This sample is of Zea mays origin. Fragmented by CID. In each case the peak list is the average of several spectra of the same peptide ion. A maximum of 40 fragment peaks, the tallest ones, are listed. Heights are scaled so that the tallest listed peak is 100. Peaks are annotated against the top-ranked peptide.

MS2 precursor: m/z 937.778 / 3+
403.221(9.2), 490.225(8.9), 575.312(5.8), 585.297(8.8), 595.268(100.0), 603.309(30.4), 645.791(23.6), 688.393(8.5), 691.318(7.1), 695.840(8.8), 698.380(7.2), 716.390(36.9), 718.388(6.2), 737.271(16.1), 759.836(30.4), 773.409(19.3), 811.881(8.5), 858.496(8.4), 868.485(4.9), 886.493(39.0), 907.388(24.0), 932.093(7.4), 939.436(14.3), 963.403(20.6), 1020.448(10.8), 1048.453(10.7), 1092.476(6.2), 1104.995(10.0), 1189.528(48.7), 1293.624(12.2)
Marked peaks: 403.22 [y3 +VER] | 1092.48 [y9] | 1189.53 [y10 +P] | 595.27 [y10 2+] | 645.79 [y11 2+ +T] | 759.84 [y13 2+ +PM] | 963.40 [y16 2+ +YDE] | 1048.45 [y18 2+ +GI] | 1105.00 [y19 2+ +I] | 490.23 [b5] | 603.31 [b6 +I] | 716.39 [b7 +I] | 773.41 [b8 +G] | 886.49 [b9 +I] | 1293.62 [b12 +YDE] | 585.30 [b6-H2O] | 698.38 [b7-H2O] | 868.49 [b9-H2O] | 575.31 [a6] | 688.39 [a7] | 858.50 [a9] | 932.09 [precursor-NH3 3+]
Best hit: TGMSLIIGIYDEPMTPGQC[Carbamidomethyl]NMVVER, probability 0.90
Elemental formula: C119H195N31O39S4
Calculated mass: 2810.3111 Da
Organism: Zea mays
Stretches of unproven order: T1-L5, Y10-E12, P13-M14, G17-V22, V23-R25